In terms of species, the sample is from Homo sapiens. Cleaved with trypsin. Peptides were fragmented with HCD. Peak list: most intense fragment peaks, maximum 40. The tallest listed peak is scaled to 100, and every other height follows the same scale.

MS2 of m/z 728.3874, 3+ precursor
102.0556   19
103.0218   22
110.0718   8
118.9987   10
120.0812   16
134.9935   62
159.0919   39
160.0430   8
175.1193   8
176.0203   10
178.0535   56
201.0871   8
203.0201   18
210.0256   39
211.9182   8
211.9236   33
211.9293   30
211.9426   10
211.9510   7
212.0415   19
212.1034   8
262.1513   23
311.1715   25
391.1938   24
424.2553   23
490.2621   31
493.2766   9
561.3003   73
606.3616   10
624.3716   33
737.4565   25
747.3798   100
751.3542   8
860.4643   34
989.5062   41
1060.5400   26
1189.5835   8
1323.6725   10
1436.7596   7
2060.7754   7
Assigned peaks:
175.12	y1 +R
262.15	y2 +S
391.19	y3 +E
490.26	y4 +V
561.30	y5 +A
747.38	y6 +W
860.46	y7 +L
989.51	y8 +E
1060.54	y9 +A
1189.58	y10 +E
212.10	b2 +PN
311.17	b3 +V
424.26	b4 +I
624.37	b6 +SL
737.46	b7 +L
1323.67	b12
1436.76	b13 +L
493.28	b5-H2O
606.36	b6-H2O
201.09	internal EA
102.06	imm. E
159.09	imm. W
Proposed sequence: PNVISLLEQEAELWAVESR [0.99]
Modifications: none
Error: +6.1 ppm
Matched intensity: 61%
Protein: Zinc finger protein 135 (ZNF135, P52742)
Protein positions: 60-78
Species: Homo sapiens
Neutral mass: 2182.140 Da